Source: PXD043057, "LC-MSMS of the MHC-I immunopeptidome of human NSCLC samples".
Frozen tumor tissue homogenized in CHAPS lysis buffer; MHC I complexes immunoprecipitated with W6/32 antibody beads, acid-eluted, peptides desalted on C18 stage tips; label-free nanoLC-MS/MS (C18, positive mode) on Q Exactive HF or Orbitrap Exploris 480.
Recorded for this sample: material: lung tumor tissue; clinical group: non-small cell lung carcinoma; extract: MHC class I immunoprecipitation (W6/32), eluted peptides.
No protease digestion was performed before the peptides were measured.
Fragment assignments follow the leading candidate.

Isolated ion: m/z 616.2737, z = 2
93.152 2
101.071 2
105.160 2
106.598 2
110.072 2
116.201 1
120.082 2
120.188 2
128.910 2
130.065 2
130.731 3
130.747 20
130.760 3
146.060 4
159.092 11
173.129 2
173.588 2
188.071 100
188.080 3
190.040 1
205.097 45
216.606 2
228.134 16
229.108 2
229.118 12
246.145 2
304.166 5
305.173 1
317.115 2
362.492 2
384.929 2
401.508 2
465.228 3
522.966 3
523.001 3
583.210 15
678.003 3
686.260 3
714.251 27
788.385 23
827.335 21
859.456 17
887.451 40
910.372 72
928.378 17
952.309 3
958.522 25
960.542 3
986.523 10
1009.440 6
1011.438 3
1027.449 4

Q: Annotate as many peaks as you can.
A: {"110.072": "H immonium", "159.092": "W immonium", "205.097": "y(1)", "304.166": "y(2)", "583.210": "b(5)", "686.260": "a(6)", "714.251": "b(6)", "827.335": "b(7)", "910.372": "b(8)-H2O", "928.378": "b(8)", "1009.440": "b(9)-H2O", "1027.449": "b(9)"}

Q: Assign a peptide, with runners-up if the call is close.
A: DSNEHMLTVW (firm)

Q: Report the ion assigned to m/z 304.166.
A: Identity of m/z 304.166: y(2) - the last 2 residues (VW), charge 1+.

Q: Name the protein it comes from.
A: Echinoderm microtubule-associated protein-like 4 (EML4, Q9HC35), residues 385 to 394.

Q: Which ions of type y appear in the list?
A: y1 and y2.